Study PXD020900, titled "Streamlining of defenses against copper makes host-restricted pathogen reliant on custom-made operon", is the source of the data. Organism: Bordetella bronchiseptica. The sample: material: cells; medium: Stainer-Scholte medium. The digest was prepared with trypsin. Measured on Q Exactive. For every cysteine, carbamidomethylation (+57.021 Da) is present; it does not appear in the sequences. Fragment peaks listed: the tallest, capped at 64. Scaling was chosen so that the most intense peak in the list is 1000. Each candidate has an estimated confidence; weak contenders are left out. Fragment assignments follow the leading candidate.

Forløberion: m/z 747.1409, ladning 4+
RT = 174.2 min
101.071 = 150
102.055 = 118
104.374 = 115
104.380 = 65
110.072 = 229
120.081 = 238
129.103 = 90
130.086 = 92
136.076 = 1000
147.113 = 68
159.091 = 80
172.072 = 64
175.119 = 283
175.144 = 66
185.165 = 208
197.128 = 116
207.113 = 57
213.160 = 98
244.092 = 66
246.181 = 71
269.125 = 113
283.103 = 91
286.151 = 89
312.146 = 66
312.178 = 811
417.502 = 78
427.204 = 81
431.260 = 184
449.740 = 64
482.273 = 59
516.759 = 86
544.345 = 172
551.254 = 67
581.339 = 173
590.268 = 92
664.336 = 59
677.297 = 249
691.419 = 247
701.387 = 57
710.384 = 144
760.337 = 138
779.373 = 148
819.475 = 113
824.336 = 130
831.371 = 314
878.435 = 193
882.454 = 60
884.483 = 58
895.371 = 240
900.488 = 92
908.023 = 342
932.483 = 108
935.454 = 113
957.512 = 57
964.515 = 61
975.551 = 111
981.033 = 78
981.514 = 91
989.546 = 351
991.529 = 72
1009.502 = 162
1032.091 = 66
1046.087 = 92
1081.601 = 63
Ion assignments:
175.119 y1
312.178 y2
427.204 y3
590.268 y4
677.297 y5
824.336 y6
895.371 y7
932.483 y15^2+
286.151 b2
482.273 b4
581.339 b5
710.384 b6
1009.502 b9
908.023 b16^2+
989.546 b17^2+
1046.087 b18^2+
1081.601 b19^2+
760.337 y6-CH4SO
831.371 y7-CH4SO
269.125 b2-NH3
981.033 b17-NH3^2+
102.055 a1
981.514 a9
172.072 int NG
185.165 int IV-CO
197.128 int PV
213.160 int IV
244.092 int EN
101.071 imm Q
110.072 imm H
136.076 imm Y
Putative peptide: ERPVVENGQIVIRPINYLAM[Oxidation]SYDHR
Conf.: 99%
Also possible: none
Chemical formula: C131H209N39O39S
Explained intensity: 66%
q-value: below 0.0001
Residues the ladder does not order: E1-R2, P3-V4, N7-Q9, V11-N16